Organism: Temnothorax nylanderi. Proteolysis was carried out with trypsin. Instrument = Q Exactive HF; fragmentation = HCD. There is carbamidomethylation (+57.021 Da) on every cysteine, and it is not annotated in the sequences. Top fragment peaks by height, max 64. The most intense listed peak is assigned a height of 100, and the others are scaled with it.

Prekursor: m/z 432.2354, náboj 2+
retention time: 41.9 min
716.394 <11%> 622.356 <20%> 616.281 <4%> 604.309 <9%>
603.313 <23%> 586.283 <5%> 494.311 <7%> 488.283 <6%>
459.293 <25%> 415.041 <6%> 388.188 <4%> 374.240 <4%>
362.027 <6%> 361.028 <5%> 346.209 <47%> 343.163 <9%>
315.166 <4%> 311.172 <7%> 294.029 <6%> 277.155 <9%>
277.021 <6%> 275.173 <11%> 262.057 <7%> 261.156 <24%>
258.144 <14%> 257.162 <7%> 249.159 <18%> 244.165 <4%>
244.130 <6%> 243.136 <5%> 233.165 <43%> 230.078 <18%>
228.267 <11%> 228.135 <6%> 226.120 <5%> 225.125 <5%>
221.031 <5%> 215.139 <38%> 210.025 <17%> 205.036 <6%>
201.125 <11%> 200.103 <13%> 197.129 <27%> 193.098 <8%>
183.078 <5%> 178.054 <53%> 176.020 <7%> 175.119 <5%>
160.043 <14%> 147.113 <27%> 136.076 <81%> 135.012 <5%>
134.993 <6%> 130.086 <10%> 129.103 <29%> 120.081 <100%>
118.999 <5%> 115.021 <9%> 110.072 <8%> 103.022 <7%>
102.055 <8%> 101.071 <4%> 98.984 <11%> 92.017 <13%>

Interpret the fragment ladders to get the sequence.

Precursor m/z 432.2354 at 2+ works out to 862.456 Da neutral mass.

y ladder from the C-terminus, baseline water + proton = 19.018:
y1 147.113: +128.095 = K
y3 374.240: +227.127 = possibly A + R, or L/I + N, or Q + V
y4 488.283: +114.043 = N
y6 716.394: +228.111 = possibly D + L/I, or E + V, or M + P
From the last y ion to the whole peptide (MH+): 147.07 = F

b ladder (N-terminus first), start = proton (1.007):
b2 261.156: +260.149 = possibly F + L/I
b ion 603.313: +342.157 = a gap, not read here
From: last b ion; to: whole peptide (MH+ - H2O); difference: 242.14 = possibly E + L/I, or K + N

From b 261.156, y 716.394 and the neutral mass: 113.08 = L/I
From b 261.156, y 488.283 and the neutral mass: 115.03 = D
From b 603.313, y 374.240 and the neutral mass: 113.08 = L/I
From b 603.313, y 147.113 and the neutral mass: 114.04 = N

Match = FIDNINK, mass (calc.) = 862.455 Da. The mass differences alone cannot distinguish L from I.

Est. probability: 99%
Fragment ions:
120.081 immonium F
233.165 a2
129.103 y1-18
147.113 y1
261.156 b2
603.313 b5
716.394 y6
130.086 y1-17
343.163 int(IDN)
488.283 y4
244.130 y2-17
586.283 b5-17
374.240 y3